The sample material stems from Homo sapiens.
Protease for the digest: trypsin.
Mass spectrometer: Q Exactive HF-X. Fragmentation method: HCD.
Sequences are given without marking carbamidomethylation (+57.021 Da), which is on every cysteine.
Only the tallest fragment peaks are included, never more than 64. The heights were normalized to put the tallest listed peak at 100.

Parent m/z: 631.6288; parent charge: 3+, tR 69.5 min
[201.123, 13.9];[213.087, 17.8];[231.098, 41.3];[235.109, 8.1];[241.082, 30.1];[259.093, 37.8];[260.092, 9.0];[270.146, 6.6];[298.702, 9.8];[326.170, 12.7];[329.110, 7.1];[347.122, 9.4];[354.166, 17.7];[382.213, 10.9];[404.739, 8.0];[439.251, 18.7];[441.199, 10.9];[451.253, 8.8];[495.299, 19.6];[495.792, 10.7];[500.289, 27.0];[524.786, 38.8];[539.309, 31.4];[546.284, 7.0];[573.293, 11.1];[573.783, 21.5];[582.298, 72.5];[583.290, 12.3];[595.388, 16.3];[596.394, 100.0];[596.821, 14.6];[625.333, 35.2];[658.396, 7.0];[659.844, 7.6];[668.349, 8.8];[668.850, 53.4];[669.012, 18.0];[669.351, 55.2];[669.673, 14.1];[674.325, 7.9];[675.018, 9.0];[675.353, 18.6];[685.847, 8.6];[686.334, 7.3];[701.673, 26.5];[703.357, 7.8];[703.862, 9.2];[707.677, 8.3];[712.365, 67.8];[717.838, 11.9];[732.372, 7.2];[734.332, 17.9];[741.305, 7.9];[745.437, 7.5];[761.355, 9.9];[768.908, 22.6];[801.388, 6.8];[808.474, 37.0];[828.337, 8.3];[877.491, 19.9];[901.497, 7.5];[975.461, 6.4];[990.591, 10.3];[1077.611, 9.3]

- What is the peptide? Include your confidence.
    EELSSGDSLS(ph)PDPWK(+4)R(+6) - 0.99

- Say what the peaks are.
  - int LS, 201.123
- int PD, 213.087
- a2, 231.098
- b2-H2O, 241.082
- b2, 259.093
- y4^2+, 298.702
- int SSGD, 347.122
- b3-H2O, 354.166
- y6^2+, 404.739
- y7-H3PO4^2+, 439.251
- b4-H2O, 441.199
- y8-H3PO4^2+, 495.792
- y9-H3PO4^2+, 539.309
- y4, 596.394
- y10-H3PO4^2+, 596.821
- y11-H3PO4^2+, 625.333
- y12-H3PO4^2+, 668.850
- y12-H3PO4^2+ 13C, 669.351
- y11^2+, 674.325
- y13-H3PO4^2+, 712.365
- y12^2+, 717.838
- y13^2+, 761.355
- y14-H3PO4^2+, 768.908
- y6, 808.474
- y7-H3PO4, 877.491
- y7, 975.461
- y8-H3PO4, 990.591
- y9-H3PO4, 1077.611